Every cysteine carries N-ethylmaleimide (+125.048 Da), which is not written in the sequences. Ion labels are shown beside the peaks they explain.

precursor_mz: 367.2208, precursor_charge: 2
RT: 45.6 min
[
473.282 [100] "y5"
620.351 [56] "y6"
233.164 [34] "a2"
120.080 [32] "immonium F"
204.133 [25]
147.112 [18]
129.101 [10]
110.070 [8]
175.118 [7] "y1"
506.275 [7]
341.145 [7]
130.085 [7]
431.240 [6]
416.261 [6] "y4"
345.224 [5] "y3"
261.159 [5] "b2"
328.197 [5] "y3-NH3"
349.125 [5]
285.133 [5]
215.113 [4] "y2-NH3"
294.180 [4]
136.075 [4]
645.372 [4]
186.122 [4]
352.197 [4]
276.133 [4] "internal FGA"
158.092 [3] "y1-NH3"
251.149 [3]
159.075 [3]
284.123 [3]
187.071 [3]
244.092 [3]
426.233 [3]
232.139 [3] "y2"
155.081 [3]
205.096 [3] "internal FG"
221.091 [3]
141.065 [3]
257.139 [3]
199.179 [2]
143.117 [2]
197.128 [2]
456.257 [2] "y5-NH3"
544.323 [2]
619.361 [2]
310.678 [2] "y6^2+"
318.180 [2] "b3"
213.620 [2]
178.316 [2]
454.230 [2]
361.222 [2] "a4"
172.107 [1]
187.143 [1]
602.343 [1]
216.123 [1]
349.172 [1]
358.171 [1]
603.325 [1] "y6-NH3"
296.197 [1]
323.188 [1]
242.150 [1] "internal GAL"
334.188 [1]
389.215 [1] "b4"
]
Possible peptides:
#1 IFGALGR [very strong]
Modified residues: none
Molecular formula: C34H56N10O8
Theoretical neutral mass: 732.4283 Da
Bonds covered: 6 of 6
From protein: Phosphatidylserine decarboxylase proenzyme 2 (PSD2, A0A2S9ZWU2)
Organism: Rhodotorula toruloides
Order not shown by the fragments: none

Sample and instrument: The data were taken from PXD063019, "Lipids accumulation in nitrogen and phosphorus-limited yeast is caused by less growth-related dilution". Organisms in this study: Yarrowia lipolytica and Rhodotorula toruloides. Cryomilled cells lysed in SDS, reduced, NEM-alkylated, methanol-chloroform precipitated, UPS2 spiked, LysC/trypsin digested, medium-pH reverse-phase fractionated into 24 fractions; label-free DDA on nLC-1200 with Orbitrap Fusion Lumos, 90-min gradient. The peptides result from digestion with trypsin. Frag. method: HCD.